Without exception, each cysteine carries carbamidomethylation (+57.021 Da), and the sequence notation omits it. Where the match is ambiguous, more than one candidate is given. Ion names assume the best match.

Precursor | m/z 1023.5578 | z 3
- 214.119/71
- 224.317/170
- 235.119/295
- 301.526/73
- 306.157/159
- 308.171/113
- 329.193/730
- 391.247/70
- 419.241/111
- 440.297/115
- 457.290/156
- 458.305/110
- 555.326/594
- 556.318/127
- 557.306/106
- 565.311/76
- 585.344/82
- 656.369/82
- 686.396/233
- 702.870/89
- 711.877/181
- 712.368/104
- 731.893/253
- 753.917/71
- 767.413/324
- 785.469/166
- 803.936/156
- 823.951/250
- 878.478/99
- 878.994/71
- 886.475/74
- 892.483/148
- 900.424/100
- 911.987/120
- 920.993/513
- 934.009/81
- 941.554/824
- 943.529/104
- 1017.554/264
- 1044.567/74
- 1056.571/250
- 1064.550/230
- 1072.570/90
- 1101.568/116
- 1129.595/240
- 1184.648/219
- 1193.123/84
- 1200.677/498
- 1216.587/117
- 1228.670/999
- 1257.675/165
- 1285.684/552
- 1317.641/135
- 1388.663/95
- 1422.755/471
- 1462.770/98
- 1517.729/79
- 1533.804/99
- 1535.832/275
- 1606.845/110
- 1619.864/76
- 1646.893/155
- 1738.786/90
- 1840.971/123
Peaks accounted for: 235.119 -> PH internal, 306.157 -> PHA internal, 329.193 -> y3+, 419.241 -> PHAL internal, 440.297 -> b4+, 457.290 -> y4+, 555.326 -> b5+, 565.311 -> b11++, 585.344 -> y5+, 686.396 -> y6+, 702.870 -> y13-H2O++, 711.877 -> y13++, 731.893 -> b14++, 767.413 -> b15++, 785.469 -> y7+, 803.936 -> y15++, 823.951 -> b16++, 886.475 -> b8+, 892.483 -> b17++, 911.987 -> y17-H2O++, 920.993 -> y17++, 934.009 -> b18-H2O++, 941.554 -> y9+, 1017.554 -> prec-H2O+++, 1056.571 -> y10+, 1064.550 -> b20++, 1072.570 -> b10+, 1129.595 -> b11+, 1184.648 -> y11+, 1200.677 -> a12+, 1228.670 -> b12+, 1257.675 -> y24++, 1285.684 -> y12+, 1422.755 -> y13+, 1462.770 -> b14+, 1533.804 -> b15+, 1535.832 -> y14+, 1606.845 -> y15+, 1646.893 -> b16+, 1840.971 -> y17+
Top candidate: AVLRDPSFSVGVPHALHTQDGVVTQKPGR (99%)
Modified residues: none
Calculated mass: 3067.6315 Da
Mass error: +6.5 ppm
Share of listed intensity explained: 82%
Bonds covered: 18 of 28
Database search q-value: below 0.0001
Source protein: Putative cytochrome P450 (cyp7863, Q70AS3)
Position in protein: 56-84
Observed mass: 3067.652 Da
Stretches of unproven order: A1-R4, P6-F8, S9-V10, P13-H14, G21-V22, P27-R29

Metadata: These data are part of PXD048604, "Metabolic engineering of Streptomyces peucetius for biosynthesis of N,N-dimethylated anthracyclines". This sample is of Streptomyces peucetius subsp. caesius origin. enzyme=trypsin. Instrument = Q Exactive HF; fragmentation = HCD.